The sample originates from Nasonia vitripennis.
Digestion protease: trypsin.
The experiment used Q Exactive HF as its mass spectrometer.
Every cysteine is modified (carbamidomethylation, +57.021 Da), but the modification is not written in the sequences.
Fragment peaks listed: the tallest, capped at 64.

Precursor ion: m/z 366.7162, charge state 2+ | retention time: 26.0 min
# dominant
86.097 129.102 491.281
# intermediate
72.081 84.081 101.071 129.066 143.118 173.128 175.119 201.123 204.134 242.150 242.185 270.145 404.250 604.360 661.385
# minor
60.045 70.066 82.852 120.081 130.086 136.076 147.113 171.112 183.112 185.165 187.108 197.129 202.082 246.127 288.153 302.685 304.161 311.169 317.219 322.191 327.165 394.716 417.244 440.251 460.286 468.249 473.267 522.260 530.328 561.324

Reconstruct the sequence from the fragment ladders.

The precursor at m/z 366.7162, charge 2+, has a neutral mass of 731.418 Da.

The y ladder begins at 19.018 (water plus a proton) and is read from the C-terminus:
y2 204.134: +185.116 = a gap (could be G + K, in either order)
y3 317.219: +113.085 = L/I
y4 404.250: +87.031 = S
y5 491.281: +87.031 = S
y6 604.360: +113.079 = L/I
y7 661.385: +57.025 = G
Taking the last y ion from MH+ leaves 71.04 = A

With a proton (1.007) as the starting point, the b ladder from the N-terminus reads:
b(n) 129.066: +128.059 = a gap (could be Q, or A + G, in either order)
b(n) 242.150: +113.084 = L/I

Combined: AGLSSL[185.116 Da]. These steps give only the mass of each gap. Leu and Ile weigh the same, so both are written L.

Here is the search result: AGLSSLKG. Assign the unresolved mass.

185.116: KG, 185.116 by calculation
Calculated mass 731.418 Da; observed 731.418 Da.

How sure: 99%
Annotated peaks: 60.045 (imm. S); 84.081 (imm. K-NH3); 86.097 (imm. L/I); 101.071 (a(2)); 129.066 (b(2)); 143.118 (int. GL-CO); 171.112 (int. GL); 173.128 (int. LS-CO); 183.112 (int. LS-H2O); 187.108 (y(2)-NH3); 201.123 (int. LS); 204.134 (y(2)); 242.150 (b(3)); 242.185 (int. LK); 270.145 (int. LSS-H2O); 288.153 (int. LSS); 302.685 (y(6) 2+); 311.169 (b(4)-H2O); 317.219 (y(3)); 322.191 (y(7)-H2O 2+); 404.250 (y(4)); 473.267 (y(5)-H2O); 491.281 (y(5)); 604.360 (y(6)); 661.385 (y(7))